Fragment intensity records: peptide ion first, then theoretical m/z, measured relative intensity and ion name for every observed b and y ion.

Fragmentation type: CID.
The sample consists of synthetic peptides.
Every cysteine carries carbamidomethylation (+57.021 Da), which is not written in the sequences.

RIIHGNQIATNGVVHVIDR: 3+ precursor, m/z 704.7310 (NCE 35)
(202.119 0.01) (y(3)(2+))
(260.671 0.02) (b(4)(2+))
(270.192 0.05) (b(2))
(289.182 0.03) (b(5)(2+))
(290.146 0.06) (y(2))
(320.182 0.15) (y(5)(2+))
(346.204 0.17) (b(6)(2+))
(369.716 0.12) (y(6)(2+))
(383.277 0.19) (b(3))
(403.230 0.23) (y(3))
(410.233 1.00) (b(7)(2+))
(419.251 0.05) (y(7)(2+))
(447.761 0.08) (y(8)(2+))
(466.775 0.46) (b(8)(2+))
(502.293 0.92) (b(9)(2+))
(502.298 0.92) (y(4))
(504.783 0.09) (y(9)(2+))
(520.335 0.31) (b(4))
(552.817 0.10) (b(10)(2+))
(555.307 0.15) (y(10)(2+))
(577.357 0.08) (b(5))
(590.825 0.08) (y(11)(2+))
(609.839 0.36) (b(11)(2+))
(638.349 0.80) (b(12)(2+))
(639.357 0.79) (y(5))
(647.367 0.19) (y(12)(2+))
(687.884 0.69) (b(13)(2+))
(691.400 0.20) (b(6))
(711.397 0.03) (y(13)(2+))
(737.418 0.34) (b(14)(2+))
(738.426 0.97) (y(6))
(768.418 0.04) (y(14)(2+))
(796.929 0.12) (y(15)(2+))
(805.947 0.47) (b(15)(2+))
(819.458 0.19) (b(7))
(837.494 0.20) (y(7))
(855.482 0.39) (b(16)(2+))
(865.458 0.12) (y(16)(2+))
(894.516 0.47) (y(8))
(912.024 0.26) (b(17)(2+))
(922.000 0.19) (y(17)(2+))
(932.542 0.21) (b(8))
(969.537 0.40) (b(18)(2+))
(978.542 0.19) (y(18)(2+))
(1003.580 0.20) (b(9))
(1008.559 0.35) (y(9))
(1104.627 0.05) (b(10))
(1109.606 0.35) (y(10))
(1180.643 0.36) (y(11))
(1218.670 0.04) (b(11))
(1275.692 0.02) (b(12))
(1293.727 0.04) (y(12))
(1374.760 0.05) (b(13))
(1421.786 0.01) (y(13))
(1473.828 0.06) (b(14))
(1592.850 0.01) (y(15))

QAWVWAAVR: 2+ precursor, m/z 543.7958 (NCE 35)
(175.119 0.05) (y(1))
(200.103 0.04) (b(2))
(274.187 0.11) (y(2))
(301.674 0.01) (y(5)(2+))
(345.224 0.20) (y(3))
(351.208 0.04) (y(6)(2+))
(386.182 0.13) (b(3))
(416.262 0.51) (y(4))
(444.248 0.08) (y(7)(2+))
(479.767 0.01) (y(8)(2+))
(485.251 0.10) (b(4))
(602.341 1.00) (y(5))
(671.330 0.03) (b(5))
(701.409 0.29) (y(6))
(742.367 0.02) (b(6))
(813.404 0.02) (b(7))
(887.489 0.25) (y(7))
(912.473 0.02) (b(8))
(958.526 0.01) (y(8))

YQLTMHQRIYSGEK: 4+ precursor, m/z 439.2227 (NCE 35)
(147.113 0.07) (y(1))
(167.092 0.01) (y(3)(2+))
(210.608 0.01) (y(4)(2+))
(276.155 0.02) (y(2))
(292.129 0.15) (b(2))
(292.140 0.15) (y(5)(2+))
(327.510 0.01) (y(8)(3+))
(333.177 0.01) (y(3))
(353.512 0.01) (b(8)(3+))
(373.196 0.05) (y(9)(3+))
(391.206 0.01) (b(9)(3+))
(405.213 0.02) (b(3))
(416.877 0.03) (y(10)(3+))
(420.209 0.06) (y(4))
(426.732 0.05) (y(7)(2+))
(445.561 0.01) (b(10)(3+))
(450.559 0.09) (y(11)(3+))
(451.713 0.01) (b(7)(2+))
(474.571 0.01) (b(11)(3+))
(488.254 1.00) (y(12)(3+))
(490.762 0.06) (y(8)(2+))
(493.578 0.01) (b(12)(3+))
(506.261 0.01) (b(4))
(529.764 0.02) (b(8)(2+))
(530.940 0.15) (y(13)(3+))
(536.593 0.05) (b(13)(3+))
(559.291 0.12) (y(9)(2+))
(583.272 0.01) (y(5))
(586.306 0.02) (b(9)(2+))
(624.811 0.09) (y(10)(2+))
(637.301 0.01) (b(5))
(667.837 0.03) (b(10)(2+))
(675.335 0.07) (y(11)(2+))
(696.356 0.01) (y(6))
(711.353 0.01) (b(11)(2+))
(739.864 0.01) (b(12)(2+))
(774.360 0.01) (b(6))
(795.906 0.01) (y(13)(2+))
(804.385 0.01) (b(13)(2+))
(852.457 0.01) (y(7))
(902.419 0.01) (b(7))
(980.516 0.01) (y(8))

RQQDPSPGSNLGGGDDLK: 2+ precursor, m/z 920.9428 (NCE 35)
(260.197 0.01) (y(2))
(285.167 0.01) (b(2))
(375.224 0.03) (y(3))
(413.226 0.02) (b(3))
(477.225 0.01) (b(9)(2+))
(488.241 0.01) (y(10)(2+))
(490.251 0.01) (y(4))
(528.253 0.88) (b(4))
(534.247 0.01) (b(10)(2+))
(547.272 0.02) (y(5))
(565.278 0.01) (y(12)(2+))
(604.294 0.02) (y(6))
(619.300 0.01) (b(12)(2+))
(625.305 0.01) (b(5))
(647.810 0.02) (b(13)(2+))
(657.320 0.01) (y(14)(2+))
(661.315 0.07) (y(7))
(676.321 0.02) (b(14)(2+))
(712.337 0.12) (b(6))
(714.834 0.01) (y(15)(2+))
(733.835 0.01) (b(15)(2+))
(774.399 0.09) (y(8))
(791.348 0.04) (b(16)(2+))
(809.390 0.02) (b(7))
(847.890 0.03) (b(17)(2+))
(866.411 0.03) (b(8))
(888.442 0.13) (y(9))
(953.444 0.02) (b(9))
(975.474 0.02) (y(10))
(1032.496 0.02) (y(11))
(1067.486 0.03) (b(10))
(1129.548 0.12) (y(12))
(1180.571 0.07) (b(11))
(1216.580 0.03) (y(13))
(1237.592 0.04) (b(12))
(1294.613 0.01) (b(13))
(1313.633 1.00) (y(14))
(1351.635 0.01) (b(14))
(1428.660 0.01) (y(15))
(1466.662 0.06) (b(15))
(1556.719 0.01) (y(16))
(1581.689 0.20) (b(16))
(1684.777 0.01) (y(17))
(1694.773 0.02) (b(17))

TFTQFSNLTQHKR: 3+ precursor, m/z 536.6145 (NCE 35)
(175.119 0.07) (y(1))
(249.123 0.75) (b(2))
(303.214 0.06) (y(2))
(335.193 0.09) (y(5)(2+))
(350.171 0.10) (b(3))
(391.735 0.04) (y(6)(2+))
(440.273 0.11) (y(3))
(478.230 0.05) (b(4))
(492.273 0.60) (y(8)(2+))
(565.807 1.00) (y(9)(2+))
(568.331 0.06) (y(4))
(625.298 0.06) (b(5))
(629.836 0.65) (y(10)(2+))
(653.315 0.02) (b(11)(2+))
(669.379 0.06) (y(5))
(712.330 0.02) (b(6))
(717.362 0.03) (b(12)(2+))
(753.894 0.22) (y(12)(2+))
(782.463 0.01) (y(6))
(826.373 0.01) (b(7))
(896.506 0.01) (y(7))
(939.457 0.01) (b(8))
(983.538 0.01) (y(8))
(1040.505 0.01) (b(9))
(1130.607 0.01) (y(9))

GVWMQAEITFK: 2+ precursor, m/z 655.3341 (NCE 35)
(294.181 0.07) (y(2))
(319.181 0.01) (y(5)(2+))
(343.176 0.14) (b(3))
(395.229 0.33) (y(3))
(418.729 0.01) (y(7)(2+))
(474.217 0.11) (b(4))
(484.250 0.01) (y(8)(2+))
(508.313 0.19) (y(4))
(577.289 1.00) (y(9)(2+))
(602.276 0.10) (b(5))
(626.823 0.15) (y(10)(2+))
(637.356 0.42) (y(5))
(673.313 0.09) (b(6))
(708.393 0.29) (y(6))
(802.355 0.14) (b(7))
(836.451 0.29) (y(7))
(915.439 0.30) (b(8))
(967.492 0.24) (y(8))
(1016.487 0.12) (b(9))
(1153.571 0.06) (y(9))
(1163.555 0.07) (b(10))

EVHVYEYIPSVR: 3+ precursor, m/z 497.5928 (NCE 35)
(175.119 0.01) (y(1))
(229.118 0.01) (b(2))
(229.640 0.30) (y(4)(2+))
(274.187 0.01) (y(2))
(286.182 0.02) (y(5)(2+))
(361.219 0.04) (y(3))
(366.177 0.01) (b(3))
(367.713 0.01) (y(6)(2+))
(379.179 0.01) (b(6)(2+))
(458.272 1.00) (y(4))
(460.711 0.12) (b(7)(2+))
(465.246 0.01) (b(4))
(517.253 0.57) (b(8)(2+))
(565.779 0.01) (b(9)(2+))
(571.356 0.02) (y(5))
(609.295 0.01) (b(10)(2+))
(628.309 0.01) (b(5))
(734.420 0.01) (y(6))
(757.352 0.01) (b(6))
(920.415 0.24) (b(7))
(1033.499 0.11) (b(8))

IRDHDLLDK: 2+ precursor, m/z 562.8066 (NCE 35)
(262.140 0.31) (y(2))
(270.192 0.06) (b(2))
(302.171 0.01) (y(5)(2+))
(319.156 0.11) (b(5)(2+))
(375.224 0.27) (y(3))
(375.698 0.27) (b(6)(2+))
(385.219 0.30) (b(3))
(428.214 0.01) (y(7)(2+))
(432.240 0.16) (b(7)(2+))
(488.308 0.84) (y(4))
(489.754 0.77) (b(8)(2+))
(506.265 0.05) (y(8)(2+))
(522.278 0.26) (b(4))
(603.335 0.08) (y(5))
(637.305 1.00) (b(5))
(740.394 0.29) (y(6))
(750.389 0.31) (b(6))
(855.421 0.11) (y(7))
(863.473 0.65) (b(7))
(978.500 0.72) (b(8))
(1011.522 0.01) (y(8))

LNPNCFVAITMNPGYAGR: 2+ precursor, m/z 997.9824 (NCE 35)
(303.178 0.01) (y(3))
(325.187 0.01) (b(3))
(439.230 0.01) (b(4))
(466.241 0.02) (y(4))
(523.262 0.02) (y(5))
(540.269 0.01) (y(10)(2+))
(575.787 0.01) (y(11)(2+))
(599.261 0.01) (b(5))
(620.315 0.30) (y(6))
(625.322 0.01) (y(12)(2+))
(698.856 0.01) (y(13)(2+))
(734.358 0.26) (y(7))
(746.329 0.02) (b(6))
(778.871 0.01) (y(14)(2+))
(835.893 0.01) (y(15)(2+))
(845.397 0.12) (b(7))
(865.398 0.15) (y(8))
(884.419 1.00) (y(16)(2+))
(916.435 0.13) (b(8))
(941.440 0.03) (y(17)(2+))
(966.446 0.71) (y(9))
(1029.519 0.20) (b(9))
(1079.530 0.19) (y(10))
(1130.566 0.06) (b(10))
(1150.567 0.30) (y(11))
(1249.636 0.10) (y(12))
(1261.607 0.07) (b(11))
(1375.650 0.12) (b(12))
(1396.704 0.07) (y(13))
(1472.703 0.01) (b(13))
(1529.724 0.01) (b(14))
(1556.735 0.03) (y(14))
(1670.778 0.01) (y(15))
(1692.787 0.02) (b(15))
(1763.824 0.01) (b(16))
(1767.831 0.01) (y(16))
(1820.846 0.01) (b(17))

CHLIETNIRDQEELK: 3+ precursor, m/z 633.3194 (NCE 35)
(195.123 0.01) (y(3)(2+))
(260.197 0.11) (y(2))
(298.097 0.19) (b(2))
(327.157 0.01) (b(5)(2+))
(381.187 0.02) (y(6)(2+))
(389.239 0.04) (y(3))
(411.181 0.15) (b(3))
(459.238 0.03) (y(7)(2+))
(491.245 0.02) (b(8)(2+))
(518.282 0.04) (y(4))
(524.265 0.05) (b(4))
(569.295 0.08) (b(9)(2+))
(623.325 0.13) (y(10)(2+))
(626.809 0.04) (b(10)(2+))
(646.341 0.05) (y(5))
(653.308 0.03) (b(5))
(687.847 0.26) (y(11)(2+))
(690.838 0.06) (b(11)(2+))
(744.389 0.56) (y(12)(2+))
(754.355 0.02) (b(6))
(755.359 0.08) (b(12)(2+))
(761.368 0.02) (y(6))
(800.931 1.00) (y(13)(2+))
(819.881 0.41) (b(13)(2+))
(868.398 0.06) (b(7))
(869.460 0.04) (y(14)(2+))
(876.423 0.12) (b(14)(2+))
(917.469 0.04) (y(7))
(981.482 0.02) (b(8))
(1030.553 0.01) (y(8))
(1137.583 0.05) (b(9))
(1252.610 0.01) (b(10))
(1374.686 0.01) (y(11))
(1380.669 0.01) (b(11))

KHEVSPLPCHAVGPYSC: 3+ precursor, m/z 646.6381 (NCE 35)
(198.106 0.01) (b(3)(2+))
(266.081 0.12) (y(2))
(266.161 0.12) (b(2))
(291.156 0.01) (b(5)(2+))
(339.682 0.01) (b(6)(2+))
(395.204 0.01) (b(3))
(396.224 0.09) (b(7)(2+))
(429.144 0.01) (y(3))
(444.751 0.01) (b(8)(2+))
(494.272 0.01) (b(4))
(524.766 0.01) (b(9)(2+))
(526.197 0.05) (y(4))
(574.237 0.21) (y(10)(2+))
(581.304 0.05) (b(5))
(583.218 0.16) (y(5))
(593.295 0.05) (b(10)(2+))
(628.814 0.04) (b(11)(2+))
(678.348 0.41) (b(12)(2+))
(678.357 0.41) (b(6))
(679.305 0.07) (y(12)(2+))
(682.286 0.01) (y(6))
(706.859 0.08) (b(13)(2+))
(722.821 0.04) (y(13)(2+))
(753.324 0.01) (y(7))
(755.385 0.03) (b(14)(2+))
(791.441 0.12) (b(7))
(836.877 1.00) (y(15)(2+))
(836.917 1.00) (b(15)(2+))
(880.433 0.74) (b(16)(2+))
(888.494 0.01) (b(8))
(890.383 0.01) (y(8))
(905.406 0.02) (y(16)(2+))
(1048.524 0.01) (b(9))
(1050.413 0.01) (y(9))
(1147.466 0.06) (y(10))
(1185.583 0.01) (b(10))
(1355.689 0.01) (b(12))
(1412.710 0.01) (b(13))

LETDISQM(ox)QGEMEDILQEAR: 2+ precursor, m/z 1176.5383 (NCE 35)
(344.182 0.01) (b(3))
(375.199 0.13) (y(3))
(459.209 0.08) (b(4))
(503.257 0.37) (y(4))
(572.293 0.12) (b(5))
(616.341 0.74) (y(5))
(617.293 0.14) (y(10)(2+))
(659.325 0.05) (b(6))
(709.833 0.01) (y(12)(2+))
(729.425 0.34) (y(6))
(783.350 0.03) (y(13)(2+))
(787.383 0.07) (b(7))
(844.452 0.60) (y(7))
(847.380 0.04) (y(14)(2+))
(890.896 0.14) (y(15)(2+))
(934.419 0.13) (b(8))
(947.438 0.22) (y(16)(2+))
(973.495 0.52) (y(8))
(1004.951 0.06) (y(17)(2+))
(1055.475 0.33) (y(18)(2+))
(1062.477 0.21) (b(9))
(1104.535 0.85) (y(9))
(1119.499 0.10) (b(10))
(1119.996 0.10) (y(19)(2+))
(1233.578 0.22) (y(10))
(1248.541 0.23) (b(11))
(1290.599 1.00) (y(11))
(1379.582 0.46) (b(12))
(1418.658 0.44) (y(12))
(1508.624 0.17) (b(13))
(1565.693 0.49) (y(13))
(1623.651 0.16) (b(14))
(1693.752 0.20) (y(14))
(1736.735 0.28) (b(15))
(1780.784 0.78) (y(15))
(1849.819 0.16) (b(16))
(1893.868 0.04) (y(16))
(1977.878 0.11) (b(17))

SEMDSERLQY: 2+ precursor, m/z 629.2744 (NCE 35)
(182.081 0.02) (y(1))
(217.082 0.10) (b(2))
(310.140 0.07) (y(2))
(348.122 0.03) (b(3))
(398.203 0.01) (y(6)(2+))
(418.166 0.01) (b(7)(2+))
(423.224 0.04) (y(3))
(455.717 0.01) (y(7)(2+))
(463.149 0.06) (b(4))
(474.708 0.06) (b(8)(2+))
(521.237 0.24) (y(8)(2+))
(538.737 1.00) (b(9)(2+))
(550.181 0.03) (b(5))
(579.325 0.08) (y(4))
(585.758 0.01) (y(9)(2+))
(679.224 0.03) (b(6))
(708.367 0.05) (y(5))
(795.400 0.11) (y(6))
(835.325 0.10) (b(7))
(910.427 0.11) (y(7))
(948.409 0.29) (b(8))
(1041.467 0.15) (y(8))
(1076.468 0.18) (b(9))